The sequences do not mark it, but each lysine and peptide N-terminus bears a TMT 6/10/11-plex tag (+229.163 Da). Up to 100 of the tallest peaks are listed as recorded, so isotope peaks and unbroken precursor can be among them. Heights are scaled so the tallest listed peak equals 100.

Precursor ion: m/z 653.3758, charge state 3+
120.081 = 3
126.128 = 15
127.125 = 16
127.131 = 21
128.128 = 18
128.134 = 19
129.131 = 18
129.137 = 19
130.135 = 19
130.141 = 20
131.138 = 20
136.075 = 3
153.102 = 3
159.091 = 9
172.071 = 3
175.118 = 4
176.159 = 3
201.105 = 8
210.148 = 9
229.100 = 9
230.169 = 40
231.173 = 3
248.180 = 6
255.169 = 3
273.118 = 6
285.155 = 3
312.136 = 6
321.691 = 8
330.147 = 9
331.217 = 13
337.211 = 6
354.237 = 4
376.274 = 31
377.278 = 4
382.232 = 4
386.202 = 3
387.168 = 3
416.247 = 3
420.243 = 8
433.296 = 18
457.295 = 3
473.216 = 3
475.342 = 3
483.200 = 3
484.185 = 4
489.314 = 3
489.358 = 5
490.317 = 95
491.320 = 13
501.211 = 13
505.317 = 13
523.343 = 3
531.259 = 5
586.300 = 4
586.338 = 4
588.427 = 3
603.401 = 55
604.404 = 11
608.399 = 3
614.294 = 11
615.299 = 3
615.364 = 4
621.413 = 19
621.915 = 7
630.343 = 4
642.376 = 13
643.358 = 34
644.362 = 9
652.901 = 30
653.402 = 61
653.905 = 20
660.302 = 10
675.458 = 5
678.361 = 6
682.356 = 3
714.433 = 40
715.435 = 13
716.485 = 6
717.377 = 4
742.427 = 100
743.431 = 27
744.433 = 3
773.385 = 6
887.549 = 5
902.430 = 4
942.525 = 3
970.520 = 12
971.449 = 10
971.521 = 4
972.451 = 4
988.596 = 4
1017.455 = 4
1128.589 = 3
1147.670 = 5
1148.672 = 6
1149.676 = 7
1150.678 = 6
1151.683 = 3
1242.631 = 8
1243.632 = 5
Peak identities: 376.274 [y1 +K] | 433.296 [y2 +G] | 490.317 [y3 +G] | 603.401 [y4 +L] | 716.485 [y5 +L] | 887.549 [y7 +GN] | 988.596 [y8 +T] | 331.217 [b1 +T] | 586.338 [b4 +PTG] | 643.358 [b5 +G] | 742.427 [b6 +V] | 970.520 [b8 +PM] | 1128.589 [b10 +TG] | 1242.631 [b11 +N] | 615.364 [a5] | 714.433 [a6] | 942.525 [a8] | 172.071 [int. GN] | 201.105 [int. PM-CO] | 229.100 [int. PM] | 273.118 [int. TGN] | 285.155 [int. GNL] | 312.136 [int. PMT-H2O] | 330.147 [int. PMT] | 386.202 [int. TGNL] | 387.168 [int. PMTG] | 501.211 [int. PMTGN] | 614.294 [int. PMTGNL] | 230.169 [whole tag] | 126.128 [reporter ion] | 127.125 [reporter ion] | 127.131 [reporter ion] | 128.128 [reporter ion] | 128.134 [reporter ion] | 129.131 [reporter ion] | 129.137 [reporter ion] | 130.135 [reporter ion] | 130.141 [reporter ion] | 131.138 [reporter ion] | 231.173 [whole tag iso1] | 377.278 [y1 iso1] | 491.320 [y3 iso1] | 604.404 [y4 iso1] | 615.299 [int. PMTGNL iso1] | 644.362 [b5 iso1] | 715.435 [a6 iso1] | 743.431 [b6 iso1] | 744.433 [b6 iso2] | 971.521 [b8 iso1] | 1243.632 [b11 iso1]
Peptide: TPTGGVPMTGNLLGGK
Confidence: firm
Modifications: only the fixed ones
Molecular formula: C80[13C]8H150N20[15N]2O25S
Calculated monoisotopic mass: 1957.1072 Da
Explained intensity: 69%
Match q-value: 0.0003
Taxon: Drosophila melanogaster
Measured neutral mass: 1957.106 Da
Residues the ladder does not order: P2-G4, P7-M8

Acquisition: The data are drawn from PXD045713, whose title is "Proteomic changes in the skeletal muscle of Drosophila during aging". Sampled organism(s): Drosophila melanogaster. Conditions of this sample: run type: fraction series; strain: w1118; material: thorax (skeletal muscle), male; mixed conditions: age 1 week and 8 weeks; fraction: 4. enzyme=trypsin. Instrument and fragmentation method: Orbitrap Fusion, HCD.